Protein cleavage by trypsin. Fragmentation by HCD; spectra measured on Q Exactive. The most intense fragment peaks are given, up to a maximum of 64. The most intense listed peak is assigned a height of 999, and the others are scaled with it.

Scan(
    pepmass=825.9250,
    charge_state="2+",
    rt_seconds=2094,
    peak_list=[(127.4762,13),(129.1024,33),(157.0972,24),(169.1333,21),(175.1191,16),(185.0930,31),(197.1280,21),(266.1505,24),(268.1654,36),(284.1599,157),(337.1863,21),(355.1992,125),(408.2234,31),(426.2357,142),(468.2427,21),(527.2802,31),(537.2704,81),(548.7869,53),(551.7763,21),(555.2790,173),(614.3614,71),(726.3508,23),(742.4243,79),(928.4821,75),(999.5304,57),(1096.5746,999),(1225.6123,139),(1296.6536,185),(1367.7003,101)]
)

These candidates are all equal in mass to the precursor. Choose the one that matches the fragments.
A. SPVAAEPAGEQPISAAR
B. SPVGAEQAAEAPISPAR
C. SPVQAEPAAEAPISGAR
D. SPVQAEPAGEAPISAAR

A fits best. b and y ions matched to peaks: 15 for A, 4 for B, 4 for C and 5 for D.

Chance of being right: 0.99
Interpreted peaks:
1096.5746  y(11)
1296.6536  y(13)
555.2790  b(6)
284.1599  b(3)
426.2357  b(5)
1225.6123  y(12)
355.1992  b(4)
1367.7003  y(14)
537.2704  b(6)-H2O
742.4243  y(7)
928.4821  y(9)
614.3614  y(6)
999.5304  y(10)
548.7869  y(11) 2+
268.1654  PVA internal
527.2802  a(6)
185.0930  b(2)
408.2234  b(5)-H2O
157.0972  a(2)
266.1505  b(3)-H2O
197.1280  PV internal
169.1333  PV-CO internal
337.1863  b(4)-H2O
468.2427  EQPI internal
175.1191  y(1)